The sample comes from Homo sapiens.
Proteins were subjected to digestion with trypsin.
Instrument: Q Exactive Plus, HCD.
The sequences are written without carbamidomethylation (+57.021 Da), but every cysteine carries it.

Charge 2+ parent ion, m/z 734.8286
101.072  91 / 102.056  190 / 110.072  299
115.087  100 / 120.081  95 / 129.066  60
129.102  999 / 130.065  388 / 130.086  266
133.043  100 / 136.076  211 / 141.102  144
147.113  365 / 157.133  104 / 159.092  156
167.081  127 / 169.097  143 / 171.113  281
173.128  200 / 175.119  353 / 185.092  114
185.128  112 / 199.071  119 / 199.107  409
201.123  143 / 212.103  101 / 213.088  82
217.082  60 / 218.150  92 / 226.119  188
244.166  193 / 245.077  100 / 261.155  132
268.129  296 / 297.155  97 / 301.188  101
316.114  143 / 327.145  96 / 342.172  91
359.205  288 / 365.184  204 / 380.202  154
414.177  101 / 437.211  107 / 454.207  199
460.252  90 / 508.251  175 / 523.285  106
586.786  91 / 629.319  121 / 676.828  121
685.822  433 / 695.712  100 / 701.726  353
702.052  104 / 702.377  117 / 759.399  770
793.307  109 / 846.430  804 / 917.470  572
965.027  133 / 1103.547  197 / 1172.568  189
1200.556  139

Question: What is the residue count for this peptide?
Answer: Residue count: 13.

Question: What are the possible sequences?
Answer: TPS[Phospho]WASPTTTPSR
How sure: 99%

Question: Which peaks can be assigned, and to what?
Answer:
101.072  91 unassigned / 102.056  190 unassigned / 110.072  299 unassigned
115.087  100 unassigned / 120.081  95 unassigned / 129.066  60 unassigned
129.102  999 unassigned / 130.065  388 unassigned / 130.086  266 unassigned
133.043  100 unassigned / 136.076  211 unassigned / 141.102  144 unassigned
147.113  365 unassigned / 157.133  104 unassigned / 159.092  156 imm. W
167.081  127 unassigned / 169.097  143 unassigned / 171.113  281 a2
173.128  200 unassigned / 175.119  353 y1 / 185.092  114 unassigned
185.128  112 unassigned / 199.071  119 unassigned / 199.107  409 b2
201.123  143 unassigned / 212.103  101 unassigned / 213.088  82 unassigned
217.082  60 unassigned / 218.150  92 unassigned / 226.119  188 unassigned
244.166  193 unassigned / 245.077  100 unassigned / 261.155  132 unassigned
268.129  296 b3-H3PO4 / 297.155  97 unassigned / 301.188  101 unassigned
316.114  143 unassigned / 327.145  96 unassigned / 342.172  91 unassigned
359.205  288 y3 / 365.184  204 unassigned / 380.202  154 y7^2+
414.177  101 unassigned / 437.211  107 unassigned / 454.207  199 b4-H3PO4
460.252  90 y4 / 508.251  175 unassigned / 523.285  106 unassigned
586.786  91 y11-H3PO4^2+ / 629.319  121 unassigned / 676.828  121 unassigned
685.822  433 unassigned / 695.712  100 unassigned / 701.726  353 unassigned
702.052  104 unassigned / 702.377  117 unassigned / 759.399  770 y7
793.307  109 unassigned / 846.430  804 y8 / 917.470  572 y9
965.027  133 unassigned / 1103.547  197 y10 / 1172.568  189 y11-H3PO4
1200.556  139 unassigned

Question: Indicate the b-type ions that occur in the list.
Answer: b2.

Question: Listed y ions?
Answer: y1, y3, y4, y7, y8, y9 and y10.

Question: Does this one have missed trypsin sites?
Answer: Missed sites: 0.